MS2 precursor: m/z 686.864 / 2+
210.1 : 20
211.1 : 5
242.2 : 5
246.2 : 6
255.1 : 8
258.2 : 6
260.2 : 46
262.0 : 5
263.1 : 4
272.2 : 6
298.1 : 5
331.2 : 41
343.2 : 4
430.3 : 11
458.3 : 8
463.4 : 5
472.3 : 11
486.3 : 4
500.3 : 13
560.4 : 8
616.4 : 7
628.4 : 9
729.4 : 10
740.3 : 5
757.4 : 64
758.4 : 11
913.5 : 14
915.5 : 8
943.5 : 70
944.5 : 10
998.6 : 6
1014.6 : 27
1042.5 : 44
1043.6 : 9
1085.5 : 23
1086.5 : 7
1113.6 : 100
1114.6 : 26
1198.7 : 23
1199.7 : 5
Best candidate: DRVEQEWVAIK (99%)
Modified residues: none
Molecular formula: C61H97N17O19
Monoisotopic mass: 1371.7147 Da
Bonds covered: 7 of 10
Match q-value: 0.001
Species: Homo sapiens
Peptide ends: one end was not made by the enzyme
Stretches of unproven order: D1-R2, V3-E4, I10-K11
Interpreted peaks: 242.2 = y2-H2O, 255.1 = b2-NH3, 260.2 = y2, 272.2 = b2, 331.2 = y3, 343.2 = a3, 430.3 = y4, 472.3 = a4, 500.3 = b4, 616.4 = y5, 628.4 = b5, 729.4 = a6, 740.3 = b6-NH3, 757.4 = b6, 758.4 = b6 isotope, 915.5 = a7, 943.5 = b7, 944.5 = b7 isotope, 1014.6 = a8, 1042.5 = b8, 1043.6 = b8 isotope, 1085.5 = a9, 1113.6 = b9, 1114.6 = b9 isotope, 1198.7 = a10

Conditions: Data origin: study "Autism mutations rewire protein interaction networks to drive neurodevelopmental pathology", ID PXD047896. The sample originates from Homo sapiens. Experimental condition: method: Orbitrap Fusion Lumos, label-free. For digestion, trypsin was used. Peptide fragmentation: HCD. Low-resolution MS/MS; allow 0.5 m/z on fragment masses.